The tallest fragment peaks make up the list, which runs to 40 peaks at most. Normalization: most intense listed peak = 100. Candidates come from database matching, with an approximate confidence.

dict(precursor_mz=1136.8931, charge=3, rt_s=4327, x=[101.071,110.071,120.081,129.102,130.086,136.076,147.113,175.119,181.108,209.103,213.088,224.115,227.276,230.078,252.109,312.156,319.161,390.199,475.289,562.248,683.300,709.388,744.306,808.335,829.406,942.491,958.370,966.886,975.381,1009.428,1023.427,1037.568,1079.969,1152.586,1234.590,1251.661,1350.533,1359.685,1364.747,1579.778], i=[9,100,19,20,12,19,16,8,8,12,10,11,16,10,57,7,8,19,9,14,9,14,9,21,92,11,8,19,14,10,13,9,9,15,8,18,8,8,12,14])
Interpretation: [+43.0058]-AHPDVELYTASIDQGLNEHGYIIPGLGDAGDK
Probability correct: 25%
Precursor neutral mass: 3407.657 Da
Fragment assignments: Imm-Q 101.071, Imm-H 110.071, y1-18 129.102, y1-17 130.086, Imm-Y 136.076, y1 147.113, internal PD 213.088, a2 224.115, b2 252.109, internal PDV 312.156, y3 319.161, y4 390.199, y6 562.248, y9 829.406, y10 942.491, y11-18 1037.568

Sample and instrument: The protease used was trypsin. Method used for fragmentation: HCD.